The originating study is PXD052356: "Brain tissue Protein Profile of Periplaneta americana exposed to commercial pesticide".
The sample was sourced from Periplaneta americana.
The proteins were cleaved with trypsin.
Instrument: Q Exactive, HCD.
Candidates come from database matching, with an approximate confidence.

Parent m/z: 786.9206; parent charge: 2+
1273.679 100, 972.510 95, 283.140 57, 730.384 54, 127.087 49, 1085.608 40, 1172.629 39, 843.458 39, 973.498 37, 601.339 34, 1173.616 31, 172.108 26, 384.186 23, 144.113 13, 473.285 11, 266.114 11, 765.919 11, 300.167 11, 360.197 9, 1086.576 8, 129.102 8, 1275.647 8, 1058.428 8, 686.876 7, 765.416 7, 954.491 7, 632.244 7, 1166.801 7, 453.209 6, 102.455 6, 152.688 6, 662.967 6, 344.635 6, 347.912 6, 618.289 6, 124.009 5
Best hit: K(carb)QTSIEIEQLNAR
P(correct): 65%
Close rivals: (carb)-KQTSIEIEQLNAR [20%]
Positional isomers that this scan does not fully resolve.
Precursor neutral mass: 1571.827 Da
Fragment matches under the best match:
| m/z | ion |
|---|---|
| 1273.679 | y11 |
| 972.510 | b8 |
| 283.140 | b2-17 |
| 730.384 | b6 |
| 1085.608 | y9 |
| 1172.629 | y10 |
| 843.458 | b7 |
| 601.339 | b5 |
| 384.186 | b3-17 |
| 144.113 | a1 |
| 473.285 | y4 |
| 300.167 | b2 |
| 360.197 | y3 |
| 954.491 | b8-18 |